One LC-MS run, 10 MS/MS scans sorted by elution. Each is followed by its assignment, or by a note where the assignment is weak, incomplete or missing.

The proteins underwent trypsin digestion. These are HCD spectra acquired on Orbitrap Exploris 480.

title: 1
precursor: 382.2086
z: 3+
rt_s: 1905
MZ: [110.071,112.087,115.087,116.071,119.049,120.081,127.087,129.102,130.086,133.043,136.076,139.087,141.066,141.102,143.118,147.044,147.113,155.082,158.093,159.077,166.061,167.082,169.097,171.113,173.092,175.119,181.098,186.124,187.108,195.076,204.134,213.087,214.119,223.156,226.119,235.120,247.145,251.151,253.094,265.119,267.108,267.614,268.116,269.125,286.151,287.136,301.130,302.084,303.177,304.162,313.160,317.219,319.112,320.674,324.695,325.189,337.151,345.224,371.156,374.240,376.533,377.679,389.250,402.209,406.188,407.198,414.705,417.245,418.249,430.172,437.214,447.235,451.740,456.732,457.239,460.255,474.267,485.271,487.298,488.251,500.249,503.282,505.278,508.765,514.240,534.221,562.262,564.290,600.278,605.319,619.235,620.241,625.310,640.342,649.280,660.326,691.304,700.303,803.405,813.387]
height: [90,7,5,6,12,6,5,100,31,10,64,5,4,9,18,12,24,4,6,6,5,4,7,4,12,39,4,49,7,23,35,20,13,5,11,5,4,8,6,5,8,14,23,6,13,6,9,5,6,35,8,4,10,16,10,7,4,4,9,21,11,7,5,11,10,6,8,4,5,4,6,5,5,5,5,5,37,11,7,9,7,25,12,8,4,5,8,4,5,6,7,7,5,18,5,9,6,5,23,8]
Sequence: KNVYHEGLGK (0.99)
Monoisotopic mass: 1143.6037 Da | Intensity explained: 52% | Cleavages seen: 9 of 9 | Observed mass: 1143.604 Da | Termini: one end was not made by the enzyme | Order taken from the database: none
Peaks accounted for: 110.07 (Imm-H) | 129.10 (y1-H2O) | 130.09 (y1-NH3) | 136.08 (Imm-Y) | 147.11 (y1) | 186.12 (y2-H2O) | 187.11 (y2-NH3) | 204.13 (y2) | 226.12 (b2-NH3) | 313.16 (b5-NH3++) | 317.22 (y3) | 320.67 (y6++) | 325.19 (b3-NH3) | 374.24 (y4) | 376.53 (p-NH3+++) | 377.68 (b6-NH3++) | 402.21 (y7++) | 406.19 (b7-NH3++) | 414.71 (b7++) | 430.17 (internal-YHE) | 437.21 (internal-HEGL) | 451.74 (y8++) | 485.27 (y5-H2O) | 488.25 (b4-NH3) | 500.25 (y9-NH3++) | 503.28 (y5) | 505.28 (b4) | 508.77 (y9++) | 514.24 (internal-NVYH) | 625.31 (b5-NH3) | 640.34 (y6) | 803.41 (y7)

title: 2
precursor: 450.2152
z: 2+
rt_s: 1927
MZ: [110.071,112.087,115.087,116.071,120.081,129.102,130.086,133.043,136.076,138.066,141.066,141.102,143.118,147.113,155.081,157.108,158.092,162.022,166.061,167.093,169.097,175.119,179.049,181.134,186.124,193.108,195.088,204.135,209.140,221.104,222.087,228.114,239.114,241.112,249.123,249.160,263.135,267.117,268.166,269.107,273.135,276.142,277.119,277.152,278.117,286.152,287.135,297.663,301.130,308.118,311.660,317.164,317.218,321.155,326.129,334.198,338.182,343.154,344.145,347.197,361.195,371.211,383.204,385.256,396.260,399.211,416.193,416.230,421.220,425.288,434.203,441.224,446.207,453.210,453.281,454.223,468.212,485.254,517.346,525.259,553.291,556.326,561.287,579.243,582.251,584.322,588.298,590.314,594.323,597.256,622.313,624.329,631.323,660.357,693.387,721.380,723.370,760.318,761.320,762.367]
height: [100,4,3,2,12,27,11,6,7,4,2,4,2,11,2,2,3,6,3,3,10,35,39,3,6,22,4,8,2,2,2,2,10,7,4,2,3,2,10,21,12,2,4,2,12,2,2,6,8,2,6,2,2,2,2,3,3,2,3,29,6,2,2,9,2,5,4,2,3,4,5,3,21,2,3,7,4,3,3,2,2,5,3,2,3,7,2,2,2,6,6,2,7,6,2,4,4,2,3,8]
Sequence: HMGKPAVC[Carbamidomethyl] (0.99)
Monoisotopic mass: 898.4153 Da | Intensity explained: 40% | Cleavages seen: 7 of 7 | Observed mass: 898.416 Da | Termini: one end was not made by the enzyme | Order taken from the database: none
Peaks accounted for: 110.07 (Imm-H) | 133.04 (Imm-C(cam)) | 179.05 (y1) | 241.11 (a2) | 268.17 (internal-PAV) | 269.11 (b2) | 276.14 (b5++) | 278.12 (y2) | 308.12 (b3-H2O) | 311.66 (b6++) | 317.16 (internal-MGK) | 326.13 (b3) | 361.20 (b7++) | 396.26 (internal-KPAV) | 446.21 (y4) | 454.22 (b4) | 594.32 (a6) | 622.31 (b6) | 631.32 (y6) | 693.39 (a7) | 721.38 (b7) | 762.37 (y7)

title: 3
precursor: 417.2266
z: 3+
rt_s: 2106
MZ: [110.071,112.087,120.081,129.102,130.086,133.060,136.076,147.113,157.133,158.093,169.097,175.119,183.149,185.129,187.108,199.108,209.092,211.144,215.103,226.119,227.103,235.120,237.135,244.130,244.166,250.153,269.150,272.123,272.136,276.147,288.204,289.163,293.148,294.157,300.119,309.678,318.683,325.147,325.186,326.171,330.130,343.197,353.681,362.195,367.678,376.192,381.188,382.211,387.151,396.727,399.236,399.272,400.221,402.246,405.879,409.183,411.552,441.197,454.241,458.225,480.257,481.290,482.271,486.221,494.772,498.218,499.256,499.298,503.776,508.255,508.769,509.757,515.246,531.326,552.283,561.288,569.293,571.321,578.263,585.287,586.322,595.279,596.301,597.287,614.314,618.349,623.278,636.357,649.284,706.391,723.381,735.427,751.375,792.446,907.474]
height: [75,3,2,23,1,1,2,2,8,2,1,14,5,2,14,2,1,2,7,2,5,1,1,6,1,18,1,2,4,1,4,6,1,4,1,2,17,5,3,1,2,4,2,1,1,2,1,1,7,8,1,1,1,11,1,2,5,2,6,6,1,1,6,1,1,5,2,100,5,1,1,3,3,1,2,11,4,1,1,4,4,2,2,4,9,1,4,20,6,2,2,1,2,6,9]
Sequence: KDVDGVHPINR (0.99)
Monoisotopic mass: 1248.6575 Da | Intensity explained: 80% | Cleavages seen: 10 of 10 | Observed mass: 1248.658 Da | Termini: one end was not made by the enzyme | Order taken from the database: none
Peaks accounted for: 110.07 (Imm-H) | 112.09 (Imm-R-NH3) | 158.09 (y1-NH3) | 175.12 (y1) | 183.15 (internal-PI-CO) | 187.11 (internal-DV-CO) | 211.14 (internal-PI) | 215.10 (internal-DV) | 226.12 (b2-H2O) | 227.10 (b2-NH3) | 235.12 (internal-HP) | 237.14 (internal-VH) | 244.13 (b2) | 250.15 (y4++) | 272.12 (internal-VDG) | 272.14 (y2-NH3) | 289.16 (y2) | 294.16 (internal-GVH) | 318.68 (y5++) | 325.19 (b3-H2O) | 326.17 (b3-NH3) | 330.13 (internal-DVD) | 343.20 (b3) | 367.68 (b7-NH3++) | 376.19 (b7++) | 387.15 (internal-DVDG) | 396.73 (y7++) | 402.25 (y3) | 409.18 (internal-DGVH) | 411.55 (p-NH3+++) | 441.20 (b4-NH3) | 454.24 (y8++) | 458.23 (b4) | 481.29 (y4-H2O) | 482.27 (y4-NH3) | 494.77 (y9-H2O++) | 498.22 (b5-NH3) | 499.30 (y4) | 503.78 (y9++) | 515.25 (b5) | 552.28 (y10-H2O++) | 561.29 (y10++) | 586.32 (a6) | 596.30 (b6-H2O) | 597.29 (b6-NH3) | 614.31 (b6) | 636.36 (y5) | 723.38 (a7) | 735.43 (y6) | 751.38 (b7) | 792.45 (y7) | 907.47 (y8)

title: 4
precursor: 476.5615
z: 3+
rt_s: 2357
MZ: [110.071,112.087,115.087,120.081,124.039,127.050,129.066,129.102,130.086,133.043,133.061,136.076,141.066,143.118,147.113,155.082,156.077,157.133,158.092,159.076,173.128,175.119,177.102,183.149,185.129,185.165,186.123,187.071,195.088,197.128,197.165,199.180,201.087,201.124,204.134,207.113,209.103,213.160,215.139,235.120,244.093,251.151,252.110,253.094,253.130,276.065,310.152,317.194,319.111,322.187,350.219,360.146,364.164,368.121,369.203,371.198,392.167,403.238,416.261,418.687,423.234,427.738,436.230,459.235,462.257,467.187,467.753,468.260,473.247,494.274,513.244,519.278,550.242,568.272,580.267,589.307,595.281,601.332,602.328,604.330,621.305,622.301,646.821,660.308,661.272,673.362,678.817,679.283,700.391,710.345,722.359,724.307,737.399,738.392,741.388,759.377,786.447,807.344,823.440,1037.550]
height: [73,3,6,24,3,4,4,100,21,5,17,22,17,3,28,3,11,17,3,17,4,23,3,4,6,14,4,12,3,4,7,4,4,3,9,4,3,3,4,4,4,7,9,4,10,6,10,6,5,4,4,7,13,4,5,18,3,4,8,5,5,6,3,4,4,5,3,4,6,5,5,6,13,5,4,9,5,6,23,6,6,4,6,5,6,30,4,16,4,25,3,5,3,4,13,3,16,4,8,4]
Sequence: ADGM[Oxidation]GGHLAGEVAAR (0.99)
Monoisotopic mass: 1426.6623 Da | Intensity explained: 29% | Cleavages seen: 11 of 14 | Observed mass: 1426.663 Da | Termini: one end was not made by the enzyme | Order taken from the database: G10-E11
Peaks accounted for: 110.07 (Imm-H) | 112.09 (Imm-R-NH3) | 158.09 (y1-NH3) | 159.08 (a2) | 175.12 (y1) | 187.07 (b2) | 244.09 (b3) | 252.11 (internal-GGH) | 317.19 (y3) | 322.19 (internal-HLA) | 416.26 (y4) | 462.26 (y9++) | 519.28 (y11++) | 589.31 (y13-CH4SO++) | 602.33 (y6) | 621.31 (y13++) | 646.82 (y14-CH4SO++) | 673.36 (y7) | 678.82 (y14++) | 786.45 (y8) | 1037.55 (y11)

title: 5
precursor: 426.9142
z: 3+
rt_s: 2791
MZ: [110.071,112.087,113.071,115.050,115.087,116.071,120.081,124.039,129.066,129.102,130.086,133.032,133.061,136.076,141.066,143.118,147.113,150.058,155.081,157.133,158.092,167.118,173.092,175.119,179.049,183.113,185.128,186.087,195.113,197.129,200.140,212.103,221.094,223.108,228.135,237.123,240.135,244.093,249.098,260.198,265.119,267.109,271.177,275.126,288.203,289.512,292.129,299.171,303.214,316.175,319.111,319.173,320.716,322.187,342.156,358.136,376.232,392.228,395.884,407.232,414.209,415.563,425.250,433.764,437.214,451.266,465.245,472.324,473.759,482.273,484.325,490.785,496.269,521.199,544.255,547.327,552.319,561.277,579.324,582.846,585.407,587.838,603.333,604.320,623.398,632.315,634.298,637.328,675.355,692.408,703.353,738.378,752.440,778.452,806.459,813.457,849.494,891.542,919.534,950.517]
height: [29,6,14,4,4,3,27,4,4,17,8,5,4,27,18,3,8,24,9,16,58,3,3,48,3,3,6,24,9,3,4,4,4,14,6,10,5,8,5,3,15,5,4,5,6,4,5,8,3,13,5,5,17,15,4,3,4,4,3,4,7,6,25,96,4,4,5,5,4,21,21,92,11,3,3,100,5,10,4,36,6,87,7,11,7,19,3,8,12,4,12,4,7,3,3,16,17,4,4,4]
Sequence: NALNPERPVLR (0.99)
Monoisotopic mass: 1277.7204 Da | Intensity explained: 51% | Cleavages seen: 8 of 10 | Observed mass: 1277.721 Da | Termini: one end was not made by the enzyme | Order taken from the database: P5-E6, P8-V9
Peaks accounted for: 112.09 (Imm-R-NH3) | 157.13 (internal-AL-CO) | 158.09 (a2) | 175.12 (y1) | 185.13 (internal-AL) | 186.09 (b2) | 197.13 (internal-PV) | 200.14 (internal-LN-CO) | 212.10 (internal-NP) | 228.14 (internal-LN) | 271.18 (a3) | 288.20 (y2) | 299.17 (b3) | 320.72 (y5++) | 376.23 (y6-H2O++) | 425.25 (y7-NH3++) | 433.76 (y7++) | 482.27 (y8-NH3++) | 484.33 (y4) | 490.79 (y8++) | 496.27 (b9++) | 547.33 (y9++) | 579.32 (internal-PERPV) | 582.85 (y10++) | 623.40 (y5-NH3) | 692.41 (internal-PERPVL) | 752.44 (y6-NH3) | 849.49 (y7-NH3)

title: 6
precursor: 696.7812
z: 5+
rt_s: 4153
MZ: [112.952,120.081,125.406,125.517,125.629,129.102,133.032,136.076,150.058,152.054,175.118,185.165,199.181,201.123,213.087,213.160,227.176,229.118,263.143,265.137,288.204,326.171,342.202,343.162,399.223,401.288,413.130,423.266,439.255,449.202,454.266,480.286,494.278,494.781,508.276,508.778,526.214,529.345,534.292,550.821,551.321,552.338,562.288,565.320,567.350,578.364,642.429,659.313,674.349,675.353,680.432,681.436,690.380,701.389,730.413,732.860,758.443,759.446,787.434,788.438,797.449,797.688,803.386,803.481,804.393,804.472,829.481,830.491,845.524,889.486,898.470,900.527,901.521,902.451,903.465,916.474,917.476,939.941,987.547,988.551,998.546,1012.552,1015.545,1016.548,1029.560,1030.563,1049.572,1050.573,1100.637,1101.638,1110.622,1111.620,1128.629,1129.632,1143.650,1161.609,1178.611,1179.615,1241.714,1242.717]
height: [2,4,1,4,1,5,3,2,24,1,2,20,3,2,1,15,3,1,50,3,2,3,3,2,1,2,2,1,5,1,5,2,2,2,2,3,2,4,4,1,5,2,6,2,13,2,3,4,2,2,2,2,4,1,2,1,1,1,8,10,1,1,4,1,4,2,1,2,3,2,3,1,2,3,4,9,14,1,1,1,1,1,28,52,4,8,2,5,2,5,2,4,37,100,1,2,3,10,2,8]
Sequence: no reliable match
Observed mass: 3478.870 Da

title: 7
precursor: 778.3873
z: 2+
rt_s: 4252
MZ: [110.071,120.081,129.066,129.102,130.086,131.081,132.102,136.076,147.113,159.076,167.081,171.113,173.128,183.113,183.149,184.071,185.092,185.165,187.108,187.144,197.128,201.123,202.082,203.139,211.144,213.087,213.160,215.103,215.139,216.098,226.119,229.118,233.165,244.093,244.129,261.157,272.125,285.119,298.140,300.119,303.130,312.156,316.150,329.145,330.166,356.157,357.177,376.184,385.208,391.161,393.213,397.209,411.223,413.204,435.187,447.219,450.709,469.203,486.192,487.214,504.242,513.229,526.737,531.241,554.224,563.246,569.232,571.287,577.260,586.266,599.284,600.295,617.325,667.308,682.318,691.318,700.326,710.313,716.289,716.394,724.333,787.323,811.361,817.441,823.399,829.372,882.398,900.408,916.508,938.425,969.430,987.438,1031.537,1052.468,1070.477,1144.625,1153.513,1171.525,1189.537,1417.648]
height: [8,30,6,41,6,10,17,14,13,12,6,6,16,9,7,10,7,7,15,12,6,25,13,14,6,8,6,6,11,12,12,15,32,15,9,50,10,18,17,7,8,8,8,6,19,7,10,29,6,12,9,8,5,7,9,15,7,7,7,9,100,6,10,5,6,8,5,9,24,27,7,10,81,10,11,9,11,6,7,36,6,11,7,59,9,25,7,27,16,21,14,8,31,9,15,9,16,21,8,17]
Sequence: IFDQYGVDITNSAL (0.99)
Monoisotopic mass: 1554.7566 Da | Intensity explained: 30% | Cleavages seen: 9 of 13 | Observed mass: 1554.760 Da | Termini: one end was not made by the enzyme | Order taken from the database: I1-F2, I9-S12
Peaks accounted for: 120.08 (Imm-F) | 132.10 (y1) | 136.08 (Imm-Y) | 203.14 (y2) | 233.17 (a2) | 261.16 (b2) | 272.13 (internal-GVD) | 285.12 (internal-TNS-H2O) | 303.13 (internal-TNS) | 312.16 (internal-DIT-H2O) | 330.17 (internal-DIT) | 376.18 (b3) | 385.21 (internal-GVDI) | 391.16 (internal-FDQ) | 435.19 (internal-YGVD) | 487.21 (b4-NH3) | 504.24 (b4) | 554.22 (internal-FDQY) | 667.31 (b5) | 724.33 (b6) | 823.40 (b7) | 938.43 (b8)

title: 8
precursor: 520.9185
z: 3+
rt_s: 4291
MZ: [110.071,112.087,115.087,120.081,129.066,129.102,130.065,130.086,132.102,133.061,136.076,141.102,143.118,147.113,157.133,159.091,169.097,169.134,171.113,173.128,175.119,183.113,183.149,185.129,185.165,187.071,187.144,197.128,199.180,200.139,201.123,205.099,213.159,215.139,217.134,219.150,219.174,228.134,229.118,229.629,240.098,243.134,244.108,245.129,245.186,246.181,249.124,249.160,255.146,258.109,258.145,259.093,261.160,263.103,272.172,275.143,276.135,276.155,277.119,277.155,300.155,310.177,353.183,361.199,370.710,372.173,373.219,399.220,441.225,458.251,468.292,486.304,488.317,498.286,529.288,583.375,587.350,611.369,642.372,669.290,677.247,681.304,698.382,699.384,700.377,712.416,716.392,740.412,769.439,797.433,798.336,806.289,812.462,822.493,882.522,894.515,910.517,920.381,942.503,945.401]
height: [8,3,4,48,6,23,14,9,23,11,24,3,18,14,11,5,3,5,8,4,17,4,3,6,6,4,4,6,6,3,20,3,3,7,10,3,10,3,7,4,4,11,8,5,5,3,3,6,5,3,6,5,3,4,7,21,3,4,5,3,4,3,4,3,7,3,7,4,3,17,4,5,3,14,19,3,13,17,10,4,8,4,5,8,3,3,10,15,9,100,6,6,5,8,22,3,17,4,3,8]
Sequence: ALNPDLEIIAPWR and an iron(III) ion in place of three protons (+52.911 Da), position not fixed by the fragments (0.40)
Observed mass: 1559.734 Da
Peaks accounted for: 112.09 (Imm-R-NH3) | 157.13 (a2) | 159.09 (Imm-W) | 175.12 (y1) | 185.13 (b2) | 229.63 (y3++) | 361.20 (y2) | 441.23 (y3-NH3) | 458.25 (y3) | 529.29 (y4) | 642.37 (y5) | 677.25 (b6) | 806.29 (b7)

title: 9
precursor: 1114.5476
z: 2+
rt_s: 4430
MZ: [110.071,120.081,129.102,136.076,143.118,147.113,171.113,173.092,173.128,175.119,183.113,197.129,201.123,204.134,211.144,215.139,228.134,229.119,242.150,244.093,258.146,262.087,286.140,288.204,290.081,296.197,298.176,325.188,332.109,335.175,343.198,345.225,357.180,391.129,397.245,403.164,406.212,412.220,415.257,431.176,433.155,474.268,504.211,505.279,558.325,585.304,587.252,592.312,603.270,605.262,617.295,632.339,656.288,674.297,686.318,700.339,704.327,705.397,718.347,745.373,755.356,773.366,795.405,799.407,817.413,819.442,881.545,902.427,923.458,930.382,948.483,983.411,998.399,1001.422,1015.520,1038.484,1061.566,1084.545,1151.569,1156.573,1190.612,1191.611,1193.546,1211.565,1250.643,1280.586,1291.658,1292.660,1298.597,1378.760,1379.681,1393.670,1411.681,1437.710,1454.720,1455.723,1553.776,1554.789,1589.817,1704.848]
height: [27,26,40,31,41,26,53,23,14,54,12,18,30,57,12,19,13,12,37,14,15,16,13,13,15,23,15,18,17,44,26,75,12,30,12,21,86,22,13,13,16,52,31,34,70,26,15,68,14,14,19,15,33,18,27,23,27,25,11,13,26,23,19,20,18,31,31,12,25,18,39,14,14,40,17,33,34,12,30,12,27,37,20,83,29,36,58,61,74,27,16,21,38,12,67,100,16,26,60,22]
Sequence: GLATSDEVYTEIENLSVAMGK picked at isotope +1 (0.99)
Monoisotopic mass: 2226.0726 Da | Intensity explained: 44% | Cleavages seen: 17 of 20 | Observed mass: 2227.081 Da (M+1 peak) | Order taken from the database: G1-L2, S5-E7
Peaks accounted for: 129.10 (y1-H2O) | 136.08 (Imm-Y) | 143.12 (a2) | 147.11 (y1) | 171.11 (b2) | 204.13 (y2) | 242.15 (b3) | 258.15 (internal-SVA) | 325.19 (b4-H2O) | 332.11 (internal-SDE) | 335.18 (y3) | 343.20 (b4) | 357.18 (internal-IEN) | 406.21 (y4) | 412.22 (b5-H2O) | 431.18 (internal-SDEV) | 433.16 (internal-TSDE) | 505.28 (y5) | 592.31 (y6) | 656.29 (b7-H2O) | 674.30 (b7) | 705.40 (y7) | 745.37 (a8) | 755.36 (b8-H2O) | 773.37 (b8) | 819.44 (y8) | 948.48 (y9) | 1061.57 (y10) | 1190.61 (y11) | 1191.61 (y11 13C) | 1291.66 (y12) | 1292.66 (y12 13C) | 1454.72 (y13) | 1455.72 (y13 13C) | 1553.78 (y14) | 1554.79 (y14 13C)

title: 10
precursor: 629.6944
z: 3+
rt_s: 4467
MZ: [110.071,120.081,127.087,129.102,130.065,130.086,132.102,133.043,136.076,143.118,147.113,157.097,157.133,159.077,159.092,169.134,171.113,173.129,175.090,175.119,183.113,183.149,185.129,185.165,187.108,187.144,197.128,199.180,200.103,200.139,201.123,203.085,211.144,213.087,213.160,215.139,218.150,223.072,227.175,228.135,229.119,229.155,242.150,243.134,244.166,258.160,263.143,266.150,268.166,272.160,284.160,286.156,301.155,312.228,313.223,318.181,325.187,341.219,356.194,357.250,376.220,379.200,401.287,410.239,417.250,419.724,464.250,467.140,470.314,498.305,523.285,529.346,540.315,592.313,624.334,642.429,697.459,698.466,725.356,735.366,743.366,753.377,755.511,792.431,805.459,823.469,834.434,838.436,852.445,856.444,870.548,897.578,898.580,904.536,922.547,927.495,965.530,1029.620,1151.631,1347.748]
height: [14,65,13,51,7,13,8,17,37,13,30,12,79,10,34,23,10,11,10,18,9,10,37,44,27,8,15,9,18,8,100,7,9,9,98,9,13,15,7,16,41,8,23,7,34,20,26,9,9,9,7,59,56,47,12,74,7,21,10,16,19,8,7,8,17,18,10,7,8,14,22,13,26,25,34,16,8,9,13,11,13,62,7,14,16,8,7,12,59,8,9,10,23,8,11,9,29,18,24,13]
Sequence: AIGVAQPVSVLVETFGTAK (0.99)
Monoisotopic mass: 1886.0513 Da | Intensity explained: 42% | Cleavages seen: 14 of 18 | Observed mass: 1886.061 Da | Termini: one end was not made by the enzyme | Order taken from the database: A1-I2, A5-Q6, P7-V8, G16-T17
Peaks accounted for: 120.08 (Imm-F) | 129.10 (y1-H2O) | 130.09 (y1-NH3) | 147.11 (y1) | 157.13 (a2) | 185.13 (b2) | 200.14 (y2-H2O) | 201.12 (y2-NH3) | 218.15 (y2) | 228.14 (internal-GVA) | 242.15 (b3) | 266.15 (internal-PVS-H2O) | 284.16 (internal-PVS) | 312.23 (internal-VLV) | 313.22 (a4) | 325.19 (internal-QPV) | 341.22 (b4) | 356.19 (internal-GVAQ) | 376.22 (y4) | 523.29 (y5) | 540.32 (b6) | 624.33 (y6) | 735.37 (y7-H2O) | 753.38 (y7) | 805.46 (b9-H2O) | 823.47 (b9) | 834.43 (y8-H2O) | 852.45 (y8) | 965.53 (y9) | 1151.63 (y11) | 1347.75 (y13)